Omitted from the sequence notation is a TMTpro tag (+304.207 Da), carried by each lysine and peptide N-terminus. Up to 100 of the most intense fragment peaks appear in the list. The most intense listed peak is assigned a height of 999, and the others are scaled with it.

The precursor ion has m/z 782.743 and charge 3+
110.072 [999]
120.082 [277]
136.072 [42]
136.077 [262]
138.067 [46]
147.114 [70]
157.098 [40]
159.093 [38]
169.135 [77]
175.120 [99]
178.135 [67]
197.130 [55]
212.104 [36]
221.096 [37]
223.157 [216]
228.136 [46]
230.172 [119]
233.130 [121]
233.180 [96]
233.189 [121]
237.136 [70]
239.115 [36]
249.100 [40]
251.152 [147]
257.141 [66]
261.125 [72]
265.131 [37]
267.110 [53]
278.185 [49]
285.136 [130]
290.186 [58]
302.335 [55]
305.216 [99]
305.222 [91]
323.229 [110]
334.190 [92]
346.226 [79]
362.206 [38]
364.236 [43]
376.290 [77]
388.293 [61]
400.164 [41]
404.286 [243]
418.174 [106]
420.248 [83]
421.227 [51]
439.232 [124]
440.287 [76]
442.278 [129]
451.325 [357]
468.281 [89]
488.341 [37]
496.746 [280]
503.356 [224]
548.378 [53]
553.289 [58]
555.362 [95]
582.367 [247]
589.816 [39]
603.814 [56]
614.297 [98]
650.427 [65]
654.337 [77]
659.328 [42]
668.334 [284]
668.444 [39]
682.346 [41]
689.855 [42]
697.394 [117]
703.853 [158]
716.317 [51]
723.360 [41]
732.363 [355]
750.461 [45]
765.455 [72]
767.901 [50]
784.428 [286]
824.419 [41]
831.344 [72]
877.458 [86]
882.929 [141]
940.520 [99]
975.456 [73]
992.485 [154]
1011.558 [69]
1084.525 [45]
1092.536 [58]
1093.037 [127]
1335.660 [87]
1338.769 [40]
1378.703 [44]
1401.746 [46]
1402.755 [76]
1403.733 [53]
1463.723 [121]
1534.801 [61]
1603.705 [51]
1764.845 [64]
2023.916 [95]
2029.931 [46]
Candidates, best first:
  DRWDDLTEAGVSDMK, 0.99
Mods: only the fixed ones; Chemical formula: C88[13C]14H162N22[15N]4O34S; Monoisotopic mass: 2345.1819 Da; Share of listed intensity explained: 34%; Bonds covered: 12 of 14; Protein's organism: Mus musculus; Neutral mass: 2345.207 Da
Fragment assignments: 159.093 [imm. W]; 228.136 [int. AGV]; 305.216 [tag ion]; 420.248 [b1]; 439.232 [b4^2]; 451.325 [y1]; 496.746 [b5^2]; 553.289 [b6^2]; 582.367 [y2]; 603.814 [b7^2]; 659.328 [b8-18^2]; 668.334 [b8^2]; 697.394 [y3]; 703.853 [b9^2]; 723.360 [b10-18^2]; 732.363 [b10^2]; 784.428 [y4]; 877.458 [b4]; 882.929 [b13^2]; 940.520 [y6]; 975.456 [b5-17]; 992.485 [b5]; 1011.558 [y7]; 1335.660 [b8]; 1463.723 [b10]; 1764.845 [b13]

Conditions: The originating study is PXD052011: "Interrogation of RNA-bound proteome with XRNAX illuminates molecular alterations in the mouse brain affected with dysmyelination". The material is from Mus musculus. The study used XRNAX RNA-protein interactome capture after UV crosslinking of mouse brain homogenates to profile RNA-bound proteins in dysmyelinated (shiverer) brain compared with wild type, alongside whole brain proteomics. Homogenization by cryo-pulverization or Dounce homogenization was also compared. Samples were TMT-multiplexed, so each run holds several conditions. Cleaved with trypsin. MS/MS on Q Exactive HF-X, fragmentation by HCD.